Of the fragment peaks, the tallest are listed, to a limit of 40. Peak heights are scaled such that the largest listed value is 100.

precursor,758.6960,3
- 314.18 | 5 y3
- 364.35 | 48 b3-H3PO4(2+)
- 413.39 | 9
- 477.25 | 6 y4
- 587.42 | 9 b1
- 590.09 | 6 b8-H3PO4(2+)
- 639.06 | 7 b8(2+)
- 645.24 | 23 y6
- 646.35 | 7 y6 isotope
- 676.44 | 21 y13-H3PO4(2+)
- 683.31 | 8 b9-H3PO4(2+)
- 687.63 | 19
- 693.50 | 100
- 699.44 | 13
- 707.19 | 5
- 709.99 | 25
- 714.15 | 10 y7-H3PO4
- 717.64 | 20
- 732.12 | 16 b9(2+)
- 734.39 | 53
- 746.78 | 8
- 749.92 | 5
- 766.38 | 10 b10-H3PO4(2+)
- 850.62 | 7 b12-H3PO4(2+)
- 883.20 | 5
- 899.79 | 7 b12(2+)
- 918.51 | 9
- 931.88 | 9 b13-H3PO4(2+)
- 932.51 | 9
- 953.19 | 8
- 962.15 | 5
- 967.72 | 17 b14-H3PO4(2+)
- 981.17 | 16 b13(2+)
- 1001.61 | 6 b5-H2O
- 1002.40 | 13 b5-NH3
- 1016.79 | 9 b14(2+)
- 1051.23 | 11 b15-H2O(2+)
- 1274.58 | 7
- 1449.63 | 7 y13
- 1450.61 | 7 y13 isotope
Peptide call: (+229.16)-K(+229.16)AS(+79.97)PPSGLWS(+79.97)PAYASH (90%); or (+229.16)-K(+229.16)AS(+79.97)PPS(+79.97)GLWSPAYASH (5%)
Same sequence; the site is what is uncertain.
Modified residues: a TMT 6/10/11-plex tag on the N-terminus, a TMT 6/10/11-plex tag on K1, phosphorylation on S3 and phosphorylation on S10 | Chemical formula: C92[13C]8H152N22[15N]2O32P2 | Monoisotopic mass: 2273.0689 Da | Explained intensity: 49% | Bond coverage: 8 of 15

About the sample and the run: Sample organism: Homo sapiens. Sample details: strain: HEK293T; material: cells; extract: phosphopeptide enrichment (Fe-NTA); fraction: 6. Enzyme: trypsin. Instrument: Orbitrap Fusion Lumos (fragmentation by CID). Fragment tolerance: 0.5 m/z.